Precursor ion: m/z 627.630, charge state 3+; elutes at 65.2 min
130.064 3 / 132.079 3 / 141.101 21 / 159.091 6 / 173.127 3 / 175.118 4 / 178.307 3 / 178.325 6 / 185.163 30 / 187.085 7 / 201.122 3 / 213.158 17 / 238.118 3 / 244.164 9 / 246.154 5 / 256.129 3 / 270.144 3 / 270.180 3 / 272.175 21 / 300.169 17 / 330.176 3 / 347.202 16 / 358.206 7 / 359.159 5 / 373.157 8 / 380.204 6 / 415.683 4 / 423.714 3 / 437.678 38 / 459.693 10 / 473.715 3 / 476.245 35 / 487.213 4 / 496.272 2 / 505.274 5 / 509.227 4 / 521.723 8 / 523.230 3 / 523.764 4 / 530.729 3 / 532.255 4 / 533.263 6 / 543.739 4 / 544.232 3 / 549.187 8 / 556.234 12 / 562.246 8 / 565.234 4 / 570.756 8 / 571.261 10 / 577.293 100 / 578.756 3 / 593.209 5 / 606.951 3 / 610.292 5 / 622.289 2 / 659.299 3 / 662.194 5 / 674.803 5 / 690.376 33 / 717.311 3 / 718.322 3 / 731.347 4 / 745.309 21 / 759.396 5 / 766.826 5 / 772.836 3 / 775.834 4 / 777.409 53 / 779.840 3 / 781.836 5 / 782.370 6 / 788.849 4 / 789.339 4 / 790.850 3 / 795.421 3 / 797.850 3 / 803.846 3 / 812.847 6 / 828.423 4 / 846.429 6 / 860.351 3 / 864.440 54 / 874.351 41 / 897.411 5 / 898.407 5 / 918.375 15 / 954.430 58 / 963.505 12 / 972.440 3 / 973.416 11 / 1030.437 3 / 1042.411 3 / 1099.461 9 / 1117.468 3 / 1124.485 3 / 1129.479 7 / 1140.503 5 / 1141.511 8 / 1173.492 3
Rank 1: IVTPEPVEVSSLTETAR with an iron(III) ion in place of three protons (+52.911 Da) (unlocalised) (0.90)
Neutral mass: 1879.868 Da
Fragment annotation: int(VT-CO) 173.13; y1 175.12; a2 185.16; int(VT) 201.12; b2 213.16; y2 246.15; y3-NH3 330.18; y3 347.20; y7-H2O++ 380.20; y8-H2O++ 423.71; y4 476.25; y14+++ 523.23; y5 577.29; b5 593.21; y6 690.38; y7-H2O 759.40; y14-NH3++ 775.83; y7 777.41; b7 789.34; y8-H2O 846.43; y8 864.44; b8 918.38; y9 963.51; b11-H2O 1173.49

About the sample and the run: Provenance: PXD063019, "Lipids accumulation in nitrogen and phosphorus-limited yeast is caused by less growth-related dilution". Organisms in this study: Yarrowia lipolytica and Rhodotorula toruloides. Conditions of this sample: strain: IFO0880; material: cells; method: label-free data-dependent acquisition, Orbitrap Fusion Lumos. The digest was prepared with trypsin. The fragments were produced by HCD.